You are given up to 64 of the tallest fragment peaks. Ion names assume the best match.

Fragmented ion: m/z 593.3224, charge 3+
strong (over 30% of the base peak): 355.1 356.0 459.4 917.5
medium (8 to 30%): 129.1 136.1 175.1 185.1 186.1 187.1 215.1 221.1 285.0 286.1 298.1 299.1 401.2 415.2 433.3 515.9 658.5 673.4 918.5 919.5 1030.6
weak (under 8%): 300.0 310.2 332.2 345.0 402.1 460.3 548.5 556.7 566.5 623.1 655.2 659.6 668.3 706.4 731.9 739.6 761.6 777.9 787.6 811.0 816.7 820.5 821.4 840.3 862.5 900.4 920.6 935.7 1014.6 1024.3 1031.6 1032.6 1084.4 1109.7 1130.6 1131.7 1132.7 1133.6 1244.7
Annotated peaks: y_1+ or a_2+ at 175.1, b_2-H2O+ at 185.1, b_3-H2O+ at 298.1, y_8++ at 459.4, y_9++ at 515.9, y_10++ at 566.5, y_11++ at 623.1, y_12++ at 658.5, y_6+ at 673.4, y_13++ at 731.9, y_7+ at 820.5, y_7+ M+1 at 821.4, y_8-NH3+ at 900.4, y_8+ at 917.5, y_8+ M+1 at 918.5, y_9+ at 1030.6, y_9+ M+1 at 1031.6, y_10+ at 1131.7, y_10+ M+1 at 1132.7, y_11+ at 1244.7
Best candidate: DSIFALTLPFSGEKPR
P(correct): 0.99
Mods: none
Error: +2.4 ppm
Explained intensity: 37%
Backbone bonds with an ion: 8 of 15
Protein: Semaphorin-4F (Sema4f, Q9Z123)
Species: Mus musculus
Measured neutral mass: 1776.945 Da
Stretches of unproven order: D1-I3, S11-R16

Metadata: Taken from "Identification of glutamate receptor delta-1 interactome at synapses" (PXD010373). Material from Mus musculus was analysed. Recorded for this sample: strain: Swiss; material: brain synaptic membrane fraction; time: postnatal day 15; extract: immunoprecipitation, on-bead tryptic digest. The proteins underwent trypsin digestion. Measured on Orbitrap Fusion Lumos (HCD). Fragment m/z values are accurate only to about 0.5.